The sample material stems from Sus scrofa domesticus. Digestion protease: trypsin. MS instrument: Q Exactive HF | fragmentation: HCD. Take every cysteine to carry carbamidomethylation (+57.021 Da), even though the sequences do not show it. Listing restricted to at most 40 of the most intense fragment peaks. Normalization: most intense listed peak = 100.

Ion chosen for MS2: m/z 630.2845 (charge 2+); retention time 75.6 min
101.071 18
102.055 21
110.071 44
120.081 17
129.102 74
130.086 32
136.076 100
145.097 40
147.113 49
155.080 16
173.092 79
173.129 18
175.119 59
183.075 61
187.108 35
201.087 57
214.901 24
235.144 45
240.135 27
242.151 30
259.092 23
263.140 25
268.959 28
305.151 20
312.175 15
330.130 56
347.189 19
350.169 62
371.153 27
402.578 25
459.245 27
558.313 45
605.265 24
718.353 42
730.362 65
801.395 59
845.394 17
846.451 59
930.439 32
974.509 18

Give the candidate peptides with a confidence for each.
[Acetyl]-SAEEAGDVFHR (0.99)

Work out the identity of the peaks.
a1 102.055
H immonium 110.071
F immonium 120.081
a2 173.092
y1 175.119
b2-H2O 183.075
b2 201.087
int(EE) 259.092
y2 312.175
b3 330.130
y3 459.245
y4 558.313
y6 730.362
y7 801.395
y8 930.439

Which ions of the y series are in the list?
y1, y2, y3, y4, y6, y7 and y8.

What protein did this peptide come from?
Serine/threonine-protein phosphatase CPPED1 (CPPED1, A0A5G2QI52), residues 2 to 12; number of other genes with the same peptide: 2.

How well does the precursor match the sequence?
Referenced to the computed m/z of 630.2862, the error is -2.7 ppm.